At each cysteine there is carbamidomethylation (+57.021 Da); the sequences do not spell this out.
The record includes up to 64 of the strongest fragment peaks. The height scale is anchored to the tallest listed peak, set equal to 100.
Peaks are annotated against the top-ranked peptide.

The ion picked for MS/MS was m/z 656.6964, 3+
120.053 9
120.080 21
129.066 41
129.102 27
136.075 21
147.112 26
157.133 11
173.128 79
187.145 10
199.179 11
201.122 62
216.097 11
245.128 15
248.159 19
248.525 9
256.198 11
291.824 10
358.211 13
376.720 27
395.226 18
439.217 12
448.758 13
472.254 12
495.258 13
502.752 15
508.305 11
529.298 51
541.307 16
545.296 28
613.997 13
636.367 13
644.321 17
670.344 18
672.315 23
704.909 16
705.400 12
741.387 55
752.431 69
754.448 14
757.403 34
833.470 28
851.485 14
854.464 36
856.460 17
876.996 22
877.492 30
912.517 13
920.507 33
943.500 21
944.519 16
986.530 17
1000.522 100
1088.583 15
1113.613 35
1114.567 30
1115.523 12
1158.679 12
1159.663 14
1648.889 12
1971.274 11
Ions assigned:
147.11,y(1) +K
248.16,y(2) +T
395.23,y(3) +F
508.31,y(4) +I
752.43,y(6) +PF
376.72,y(6)^2
1158.68,y(10)
636.37,y(11)^2 +L
704.91,y(12)^2 +H
833.47,y(15)^2 +GSL
877.00,y(16)^2 +S
920.51,y(17)^2 +S
129.07,b(2) +GA
216.10,b(3) +S
502.75,b(11)^2
129.10,y(1)-H2O
1648.89,y(15)-NH3
358.21,int PFI
120.08,imm(F)
877.49,y(16)^2+i
Top hit: GASSGSLHLGHLVPFIFTK (prob. 0.99)
Modifications: none; Formula: C92H142N24O24; Precursor mass error: +2.3 ppm; Share of listed intensity explained: 33%; Bonds covered: 12 of 18; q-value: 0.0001; Protein match: Tryptophan--tRNA ligase, cytoplasmic (wars-1, G5EDY2); Location: 112-130; Residues the ladder does not order: G1-A2, G5-L7, G10-H11, L12-V13, P14-F15

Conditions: Organism(s): Caenorhabditis elegans. Sample conditions: material: embryos; treatment: heat stress (26 °C); extract: GFP-Trap immunoprecipitation. The protease used was trypsin. Instrument: Orbitrap Exploris 480 (fragmentation by HCD).